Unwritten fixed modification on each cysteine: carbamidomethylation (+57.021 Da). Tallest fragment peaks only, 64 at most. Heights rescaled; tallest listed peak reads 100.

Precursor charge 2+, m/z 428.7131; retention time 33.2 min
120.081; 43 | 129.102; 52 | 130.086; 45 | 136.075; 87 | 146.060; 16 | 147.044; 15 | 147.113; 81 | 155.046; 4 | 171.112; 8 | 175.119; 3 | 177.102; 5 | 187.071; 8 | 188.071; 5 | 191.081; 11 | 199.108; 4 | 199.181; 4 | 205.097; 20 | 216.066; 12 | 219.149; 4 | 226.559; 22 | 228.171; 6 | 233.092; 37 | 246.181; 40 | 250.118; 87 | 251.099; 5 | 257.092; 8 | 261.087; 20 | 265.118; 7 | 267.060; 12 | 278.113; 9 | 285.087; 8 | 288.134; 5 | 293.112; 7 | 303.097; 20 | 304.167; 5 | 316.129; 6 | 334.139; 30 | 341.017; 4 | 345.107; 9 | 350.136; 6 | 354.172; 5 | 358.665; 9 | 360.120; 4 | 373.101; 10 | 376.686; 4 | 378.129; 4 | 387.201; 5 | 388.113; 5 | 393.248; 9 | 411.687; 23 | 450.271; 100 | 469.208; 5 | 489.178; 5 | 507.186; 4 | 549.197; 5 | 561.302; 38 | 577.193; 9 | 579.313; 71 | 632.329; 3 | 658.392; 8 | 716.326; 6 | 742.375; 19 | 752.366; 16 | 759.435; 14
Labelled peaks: {"147.113": "y1 +K", "246.181": "y2 +V", "393.248": "y3 +F", "450.271": "y4 +G", "579.313": "y5 +E", "742.375": "y6 +Y", "278.113": "b2 +NY", "129.102": "y1-H2O", "130.086": "y1-NH3", "228.171": "y2-H2O", "561.302": "y5-H2O", "261.087": "b2-NH3", "250.118": "a2", "177.102": "int. GF-CO", "187.071": "int. EG", "205.097": "int. GF", "265.118": "int. YE-CO", "293.112": "int. YE", "304.167": "int. GFV", "316.129": "int. EGF-H2O", "334.139": "int. EGF", "350.136": "int. YEG", "120.081": "imm. F", "136.075": "imm. Y"}
First choice: NYEGFVK - secure
Modifications: none
Elemental formula: C40H57N9O12
Share of listed intensity explained: 69%
Backbone bonds with an ion: 6 of 6
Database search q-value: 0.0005
Source protein: Protein translocase subunit SecY (secY, H9UD77)
Protein positions: 414-420
Species: Fervidobacterium pennivorans
Observed mass: 855.412 Da
Stretches of unproven order: none

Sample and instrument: Sampled organism(s): Fervidobacterium pennivorans DSM 9078. Sample details: strain: DSM 9078; genome: CP003260. The protease used was trypsin. The spectra were recorded on Orbitrap Exploris 480.